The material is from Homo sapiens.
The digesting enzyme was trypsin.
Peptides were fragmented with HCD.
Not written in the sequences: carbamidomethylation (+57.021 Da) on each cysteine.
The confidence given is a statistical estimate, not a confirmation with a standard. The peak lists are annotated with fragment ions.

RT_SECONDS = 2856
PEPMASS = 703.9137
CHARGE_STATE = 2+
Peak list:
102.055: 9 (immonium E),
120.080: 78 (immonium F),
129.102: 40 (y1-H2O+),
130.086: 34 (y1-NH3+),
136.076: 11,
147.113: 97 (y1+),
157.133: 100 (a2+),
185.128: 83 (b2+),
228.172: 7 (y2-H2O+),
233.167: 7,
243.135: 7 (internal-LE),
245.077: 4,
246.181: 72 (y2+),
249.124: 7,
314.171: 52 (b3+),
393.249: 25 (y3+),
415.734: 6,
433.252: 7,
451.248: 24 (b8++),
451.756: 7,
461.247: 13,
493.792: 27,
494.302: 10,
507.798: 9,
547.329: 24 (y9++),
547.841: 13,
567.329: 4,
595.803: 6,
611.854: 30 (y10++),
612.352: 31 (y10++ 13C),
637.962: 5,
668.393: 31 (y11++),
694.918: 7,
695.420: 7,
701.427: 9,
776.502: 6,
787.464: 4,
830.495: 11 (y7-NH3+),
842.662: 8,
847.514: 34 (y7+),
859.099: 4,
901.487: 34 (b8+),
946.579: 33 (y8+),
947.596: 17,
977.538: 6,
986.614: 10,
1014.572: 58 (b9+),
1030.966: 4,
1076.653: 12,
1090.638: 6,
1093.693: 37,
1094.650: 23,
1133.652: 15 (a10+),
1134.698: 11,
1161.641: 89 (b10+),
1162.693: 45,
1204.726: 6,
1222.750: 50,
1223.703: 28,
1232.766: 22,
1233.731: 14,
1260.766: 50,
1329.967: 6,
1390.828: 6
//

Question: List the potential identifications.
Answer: ALEFVARNLFVK
Estimated probability: 0.99

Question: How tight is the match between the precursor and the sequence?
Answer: The m/z should be 703.9114 in theory, so the error is +3.3 ppm.

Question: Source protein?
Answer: Collagen alpha-3(VI) chain (COL6A3, P12111), residues 1519 to 1530.

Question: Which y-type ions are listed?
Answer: y1, y2, y3, y7, y8, y9, y10 and y11.

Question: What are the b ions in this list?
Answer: b2, b3, b8, b9 and b10.